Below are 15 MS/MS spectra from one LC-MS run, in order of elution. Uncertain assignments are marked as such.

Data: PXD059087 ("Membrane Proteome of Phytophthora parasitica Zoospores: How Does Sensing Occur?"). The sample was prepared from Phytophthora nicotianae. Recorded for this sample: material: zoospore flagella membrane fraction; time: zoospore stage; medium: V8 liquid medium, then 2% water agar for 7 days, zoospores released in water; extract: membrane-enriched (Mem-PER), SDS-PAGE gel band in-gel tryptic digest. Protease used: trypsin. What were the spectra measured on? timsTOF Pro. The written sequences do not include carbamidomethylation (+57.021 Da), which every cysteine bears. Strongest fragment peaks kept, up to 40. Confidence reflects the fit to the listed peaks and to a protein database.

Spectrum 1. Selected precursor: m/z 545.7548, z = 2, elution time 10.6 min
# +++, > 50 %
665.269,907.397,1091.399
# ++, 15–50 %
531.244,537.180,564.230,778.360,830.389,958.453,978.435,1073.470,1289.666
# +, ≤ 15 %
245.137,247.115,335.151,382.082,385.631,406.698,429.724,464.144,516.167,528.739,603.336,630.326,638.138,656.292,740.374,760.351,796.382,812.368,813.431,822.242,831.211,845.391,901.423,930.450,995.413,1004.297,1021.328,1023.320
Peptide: DKTDALDAAGN
Estimated confidence: 70%
Neutral mass: 1089.495 Da
Annotation:
531.244: b5
830.389: b8
901.423: b9
958.453: b10
812.368: b8-18
406.698: b8-18^2
930.450: a10

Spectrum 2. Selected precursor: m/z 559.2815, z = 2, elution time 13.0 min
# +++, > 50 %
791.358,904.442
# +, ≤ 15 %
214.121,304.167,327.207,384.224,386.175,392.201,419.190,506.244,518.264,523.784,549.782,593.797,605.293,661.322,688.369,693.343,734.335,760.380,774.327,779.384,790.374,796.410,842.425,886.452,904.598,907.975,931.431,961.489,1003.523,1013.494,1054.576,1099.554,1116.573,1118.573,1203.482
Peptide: NVIGESVDER
Estimated confidence: 99%
PTMs: none | Formula: C45H76N14O19 | Intensity explained: 79% | Neutral mass: 1116.548 Da
Annotation:
304.167: y2
419.190: y3
518.264: y4
605.293: y5
734.335: y6
791.358: y7
904.442: y8
1003.523: y9
214.121: b2
327.207: b3
384.224: b4
774.327: y7-17

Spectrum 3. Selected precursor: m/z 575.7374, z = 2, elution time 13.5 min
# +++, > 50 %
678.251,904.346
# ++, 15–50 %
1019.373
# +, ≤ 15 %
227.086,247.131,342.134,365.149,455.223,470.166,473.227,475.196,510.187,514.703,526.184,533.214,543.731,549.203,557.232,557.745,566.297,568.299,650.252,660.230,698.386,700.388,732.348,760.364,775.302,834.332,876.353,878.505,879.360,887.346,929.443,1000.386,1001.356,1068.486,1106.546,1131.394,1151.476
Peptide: AHQD[Dehydrated]DEPEDL
Estimated confidence: 45%
Alternative assignments: AHQDD[Dehydrated]EPEDL - 40%
The peaks do not settle the modification site.
Neutral mass: 1149.460 Da
Annotation under the best match:
247.131: y2
473.227: y4
549.203: b5
678.251: b6
775.302: b7
904.346: b8
1019.373: b9
510.187: b9^2
660.230: b6-18
1001.356: b9-18
650.252: a6
876.353: a8

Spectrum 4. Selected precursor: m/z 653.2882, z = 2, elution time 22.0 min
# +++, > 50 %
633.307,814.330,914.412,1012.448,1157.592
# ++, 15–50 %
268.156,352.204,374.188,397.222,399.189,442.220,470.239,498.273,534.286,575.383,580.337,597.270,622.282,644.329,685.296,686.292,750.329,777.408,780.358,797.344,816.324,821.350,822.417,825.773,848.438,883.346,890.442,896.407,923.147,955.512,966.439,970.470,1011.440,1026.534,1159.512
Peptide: EYVVEEDFM[Oxidation]K at M+1
Estimated confidence: 45%
Alternative assignments: FFACFYEHGK - 25%
The fragments do not clearly separate these candidates.
Neutral mass: 1304.562 Da (M+1 peak)
Annotation under the best match:
685.296: y5
814.330: y6
1012.448: y8
1011.440: b8
750.329: y6-64

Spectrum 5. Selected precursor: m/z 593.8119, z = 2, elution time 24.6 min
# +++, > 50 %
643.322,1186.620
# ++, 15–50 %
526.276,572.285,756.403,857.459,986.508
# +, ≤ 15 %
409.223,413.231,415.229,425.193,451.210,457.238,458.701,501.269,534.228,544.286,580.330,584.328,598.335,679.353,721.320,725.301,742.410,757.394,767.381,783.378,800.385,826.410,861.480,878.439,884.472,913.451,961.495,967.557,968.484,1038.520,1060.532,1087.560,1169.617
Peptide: VTQ[Deamidated]TIAYFSR
Estimated confidence: 99%
PTMs: deamidation on Q3 | Formula: C54H83N13O17 | Intensity explained: 63% | Neutral mass: 1185.609 Da
Annotation:
409.223: y3
572.285: y4
643.322: y5
756.403: y6
857.459: y7
986.508: y8
1087.560: y9
544.286: y9^2
968.484: y8-18
1186.620: prec

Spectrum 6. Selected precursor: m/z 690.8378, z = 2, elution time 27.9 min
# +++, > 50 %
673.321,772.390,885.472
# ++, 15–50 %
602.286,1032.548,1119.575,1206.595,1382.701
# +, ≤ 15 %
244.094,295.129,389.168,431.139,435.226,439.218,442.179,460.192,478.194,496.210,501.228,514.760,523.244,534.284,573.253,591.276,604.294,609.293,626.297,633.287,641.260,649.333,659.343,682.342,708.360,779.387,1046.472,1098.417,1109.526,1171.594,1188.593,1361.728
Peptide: SSSSFIVAYYEK
Estimated confidence: 99%
PTMs: none | Formula: C64H93N13O21 | Intensity explained: 75% | Neutral mass: 1379.661 Da
Annotation:
439.218: y3
602.286: y4
673.321: y5
772.390: y6
885.472: y7
1032.548: y8
1119.575: y9
1206.595: y10
496.210: b5
609.293: b6
708.360: b7
779.387: b8
1188.593: y10-18
244.094: b3-18
478.194: b5-18
591.276: b6-18
435.226: internal-SSFI

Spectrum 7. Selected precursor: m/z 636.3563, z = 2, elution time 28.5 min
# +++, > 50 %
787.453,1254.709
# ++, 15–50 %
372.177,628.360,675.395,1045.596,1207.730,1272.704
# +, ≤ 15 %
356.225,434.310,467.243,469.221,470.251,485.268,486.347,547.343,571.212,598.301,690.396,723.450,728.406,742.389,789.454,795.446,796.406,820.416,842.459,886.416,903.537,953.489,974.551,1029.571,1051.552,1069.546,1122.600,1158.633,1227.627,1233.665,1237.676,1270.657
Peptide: IEELPGM[Oxidation]VVLR
Estimated confidence: 65%
Alternative assignments: IEELP[Oxidation]GMVVLR - 5%
The peaks do not settle the modification site.
Neutral mass: 1270.698 Da
Annotation under the best match:
486.347: y4
690.396: y6
787.453: y7
1029.571: y9
1158.633: y10
372.177: b3
485.268: b4
723.450: y7-64
467.243: b4-18

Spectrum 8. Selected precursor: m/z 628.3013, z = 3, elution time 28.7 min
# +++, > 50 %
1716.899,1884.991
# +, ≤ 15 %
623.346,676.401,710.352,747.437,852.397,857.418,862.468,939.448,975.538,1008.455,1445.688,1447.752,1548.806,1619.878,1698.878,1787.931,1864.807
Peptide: GFDHQGPLSSFDYASVR
Estimated confidence: 90%
PTMs: none | Formula: C84H119N23O27 | Intensity explained: 4% | Neutral mass: 1881.882 Da
Annotation:
710.352: y6
857.418: y7
852.397: b8
939.448: b9
1008.455: b10-18

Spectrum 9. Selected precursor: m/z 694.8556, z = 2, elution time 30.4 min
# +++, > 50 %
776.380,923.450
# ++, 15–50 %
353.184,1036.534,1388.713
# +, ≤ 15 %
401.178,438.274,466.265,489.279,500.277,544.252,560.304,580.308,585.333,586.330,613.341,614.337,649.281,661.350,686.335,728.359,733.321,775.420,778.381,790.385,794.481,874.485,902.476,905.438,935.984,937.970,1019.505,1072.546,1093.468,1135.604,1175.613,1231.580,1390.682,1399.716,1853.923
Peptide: D[Dehydrated]GVVLFDTADVQK
Estimated confidence: 85%
PTMs: dehydration on D1 | Formula: C62H97N15O21 | Intensity explained: 77% | Neutral mass: 1387.697 Da
Annotation:
560.304: y5
661.350: y6
776.380: y7
923.450: y8
1036.534: y9
1135.604: y10
353.184: b4
466.265: b5
613.341: b6
728.359: b7
905.438: y8-18
1019.505: y9-17
438.274: a5
686.335: prec-17^2
1388.713: prec

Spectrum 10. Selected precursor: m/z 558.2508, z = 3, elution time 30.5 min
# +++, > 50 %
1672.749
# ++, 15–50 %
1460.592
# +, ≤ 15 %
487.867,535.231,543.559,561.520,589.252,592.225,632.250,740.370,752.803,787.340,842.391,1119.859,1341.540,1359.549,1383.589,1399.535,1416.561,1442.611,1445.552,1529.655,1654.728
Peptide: VLTPDNFDEVVDGSK and a calcium ion in place of two protons (+37.947 Da), position not fixed by the fragments
Estimated confidence: 40%
Neutral mass: 1671.731 Da
Annotation:
1359.549: y12
1460.592: y13
787.340: y14^2
1341.540: y12-18

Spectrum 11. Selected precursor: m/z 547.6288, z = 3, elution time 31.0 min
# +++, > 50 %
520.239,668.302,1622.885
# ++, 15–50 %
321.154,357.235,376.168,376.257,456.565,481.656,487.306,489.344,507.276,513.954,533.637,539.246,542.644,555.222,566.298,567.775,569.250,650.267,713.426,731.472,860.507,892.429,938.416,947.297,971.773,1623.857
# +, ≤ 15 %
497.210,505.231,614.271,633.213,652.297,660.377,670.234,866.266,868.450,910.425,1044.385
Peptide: TNHSN[Deamidated]ILEEILTKK
Estimated confidence: 50%
Alternative assignments: TN[Deamidated]HSNILEEILTKK - 35%
The peaks do not settle the modification site.
Neutral mass: 1639.865 Da
Annotation under the best match:
376.257: y3
489.344: y4
731.472: y6
860.507: y7
487.306: y8^2
513.954: y13^3
555.222: b5
668.302: b6
910.425: b8
520.239: b9^2
357.235: y6-18^2
892.429: b8-18
567.775: b10-18^2

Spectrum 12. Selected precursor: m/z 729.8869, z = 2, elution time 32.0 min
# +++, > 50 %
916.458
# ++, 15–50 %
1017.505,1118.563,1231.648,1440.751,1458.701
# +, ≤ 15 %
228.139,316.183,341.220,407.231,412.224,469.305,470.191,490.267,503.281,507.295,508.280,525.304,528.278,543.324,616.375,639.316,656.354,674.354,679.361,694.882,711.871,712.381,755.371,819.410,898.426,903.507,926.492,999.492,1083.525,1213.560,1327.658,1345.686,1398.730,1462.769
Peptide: LNLTTPYQAFYK
Estimated confidence: 99%
PTMs: none | Formula: C70H103N15O19 | Intensity explained: 65% | Neutral mass: 1457.759 Da
Annotation:
528.278: y4
656.354: y5
819.410: y6
916.458: y7
1017.505: y8
1118.563: y9
1231.648: y10
1345.686: y11
228.139: b2
341.220: b3
543.324: b5
639.316: y5-17
999.492: y8-18
1327.658: y11-18
525.304: b5-18

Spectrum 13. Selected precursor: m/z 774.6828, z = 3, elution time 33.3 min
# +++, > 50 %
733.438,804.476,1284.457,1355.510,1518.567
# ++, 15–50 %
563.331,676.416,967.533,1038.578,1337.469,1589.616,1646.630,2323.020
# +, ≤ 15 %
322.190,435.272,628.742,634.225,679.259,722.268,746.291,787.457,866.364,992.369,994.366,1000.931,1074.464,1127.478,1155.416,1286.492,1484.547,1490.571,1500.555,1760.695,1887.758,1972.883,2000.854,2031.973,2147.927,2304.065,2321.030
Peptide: DCSEKNDE[Methyl]YEAYAGLQLFR
Estimated confidence: 25%
Alternative assignments: DCSE[Methyl]KNDEYEAYAGLQLFR - 20%; DCSEKND[Methyl]EYEAYAGLQLFR - 15%; DCSEK[Methyl]NDEYEAYAGLQLFR - 15%
The peaks do not settle the modification site.
Neutral mass: 2321.027 Da
Annotation under the best match:
322.190: y2
435.272: y3
563.331: y4
676.416: y5
733.438: y6
804.476: y7
967.533: y8
1038.578: y9
992.369: b8
1155.416: b9
1284.457: b10
1355.510: b11
1518.567: b12
1589.616: b13
1646.630: b14
1887.758: b16
2000.854: b17
1000.931: b17^2
2147.927: b18
1074.464: b18^2
787.457: y7-17
634.225: b10-17^2
1500.555: b12-18
1490.571: a12

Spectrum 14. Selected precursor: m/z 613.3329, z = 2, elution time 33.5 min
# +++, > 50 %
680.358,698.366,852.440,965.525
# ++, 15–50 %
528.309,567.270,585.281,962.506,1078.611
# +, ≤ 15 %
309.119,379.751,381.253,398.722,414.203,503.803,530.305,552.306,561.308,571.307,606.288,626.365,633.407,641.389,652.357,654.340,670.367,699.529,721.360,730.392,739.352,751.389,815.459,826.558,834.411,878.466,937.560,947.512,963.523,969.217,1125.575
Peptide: HQFATIPGLLE
Estimated confidence: 99%
PTMs: none | Formula: C57H88N14O16 | Intensity explained: 76% | Neutral mass: 1224.651 Da
Annotation:
528.309: y5
641.389: y6
585.281: b5
698.366: b6
852.440: b8
965.525: b9
1078.611: b10
567.270: b5-18
680.358: b6-18
947.512: b9-18
670.367: a6
381.253: internal-IPGL

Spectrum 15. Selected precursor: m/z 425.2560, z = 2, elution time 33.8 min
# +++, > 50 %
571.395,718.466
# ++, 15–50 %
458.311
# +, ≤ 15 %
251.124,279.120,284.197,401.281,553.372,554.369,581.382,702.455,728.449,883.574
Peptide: MFLGLLR
Estimated confidence: 99%
PTMs: none | Formula: C40H68N10O8S | Intensity explained: 94% | Neutral mass: 848.497 Da
Annotation:
458.311: y4
571.395: y5
718.466: y6
279.120: b2
554.369: y5-17
251.124: a2
284.197: internal-LGL